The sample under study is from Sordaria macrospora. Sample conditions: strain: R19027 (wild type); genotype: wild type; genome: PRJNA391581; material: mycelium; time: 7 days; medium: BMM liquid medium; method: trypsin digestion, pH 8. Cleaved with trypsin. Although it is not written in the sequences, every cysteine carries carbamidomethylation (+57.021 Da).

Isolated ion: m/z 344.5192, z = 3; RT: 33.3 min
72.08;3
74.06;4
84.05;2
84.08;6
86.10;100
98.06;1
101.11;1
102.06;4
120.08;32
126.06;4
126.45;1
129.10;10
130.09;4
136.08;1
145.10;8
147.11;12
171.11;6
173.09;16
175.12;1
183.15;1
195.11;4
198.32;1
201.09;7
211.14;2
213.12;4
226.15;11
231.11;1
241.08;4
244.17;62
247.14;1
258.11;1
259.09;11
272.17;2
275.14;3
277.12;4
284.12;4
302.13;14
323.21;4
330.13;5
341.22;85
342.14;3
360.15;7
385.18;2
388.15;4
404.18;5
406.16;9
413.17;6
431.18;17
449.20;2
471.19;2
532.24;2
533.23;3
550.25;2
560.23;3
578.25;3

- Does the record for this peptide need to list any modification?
  Negative.

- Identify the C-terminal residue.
  Lysine, symbol K.

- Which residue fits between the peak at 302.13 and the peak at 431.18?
  They sit 129.05 apart, and that matches glutamate (E) (residue mass 129.04).

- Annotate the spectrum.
  y1 +K 147.11
y1^2+ 74.06
y2 +P 244.17
y3 +P 341.22
y3^2+ 171.11
b2 +TA 173.09
b3 +E 302.13
b4 +E 431.18
b5 +F 578.25
y1-H2O 129.10
y1-NH3 130.09
y2-H2O 226.15
y3-H2O 323.21
b3-H2O 284.12
b4-H2O 413.17
b5-H2O 560.23
a2 145.10
a5 550.25
internal-LP-CO 183.15
internal-PP 195.11
internal-AE 201.09
internal-LP 211.14
internal-EE-H2O 241.08
internal-EE 259.09
internal-EF 277.12
internal-AEE 330.13
internal-EEF-H2O 388.15
internal-EEF 406.16
immonium E-H2O 84.05
immonium K-NH3 84.08
immonium L/I 86.10
immonium K 101.11
immonium E 102.06
immonium F 120.08

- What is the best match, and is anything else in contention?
  TAEEFLPPK
Posterior probability: 99%

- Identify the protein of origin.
  Beta-glucosidase cel3A (SMACR_04515, A0A8S8ZR20), residues 744 to 752.

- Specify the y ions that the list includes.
  y1, y2 and y3.

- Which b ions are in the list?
  b2, b3, b4 and b5.

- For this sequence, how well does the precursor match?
  That is an error of +2.2 ppm, since the calculated m/z is 344.5184.